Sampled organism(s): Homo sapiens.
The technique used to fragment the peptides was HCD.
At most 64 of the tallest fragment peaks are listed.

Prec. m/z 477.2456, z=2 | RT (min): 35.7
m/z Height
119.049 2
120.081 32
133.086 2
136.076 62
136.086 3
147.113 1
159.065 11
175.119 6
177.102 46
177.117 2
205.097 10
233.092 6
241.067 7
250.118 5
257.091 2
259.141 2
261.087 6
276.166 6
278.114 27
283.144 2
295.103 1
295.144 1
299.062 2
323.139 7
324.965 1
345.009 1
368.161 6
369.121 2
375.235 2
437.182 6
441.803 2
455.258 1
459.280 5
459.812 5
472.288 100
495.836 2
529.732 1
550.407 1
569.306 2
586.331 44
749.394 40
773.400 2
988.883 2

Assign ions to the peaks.
175.12 = y1; 276.17 = y2; 375.24 = y3; 472.29 = y4; 586.33 = y5; 749.39 = y6; 205.10 = b2; 368.16 = b3; 259.14 = y2-NH3; 455.26 = y4-NH3; 569.31 = y5-NH3; 177.10 = a2; 250.12 = int(YN-CO); 278.11 = int(YN); 120.08 = immonium F; 136.08 = immonium Y

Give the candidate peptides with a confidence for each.
GFYNPVTR
ID confidence: 0.99
Competing matches: none close

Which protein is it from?
MORN repeat-containing protein 5 (MORN5, Q5VZ52), residues 126 to 133.

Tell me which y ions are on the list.
y1, y2, y3, y4, y5 and y6.

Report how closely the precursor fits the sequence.
Taking 477.2456 as the calculated m/z, the error equals 0.0 ppm.

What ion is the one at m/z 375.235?
What appears at m/z 375.235 is y3, namely the last 3 residues (VTR), charge 1+.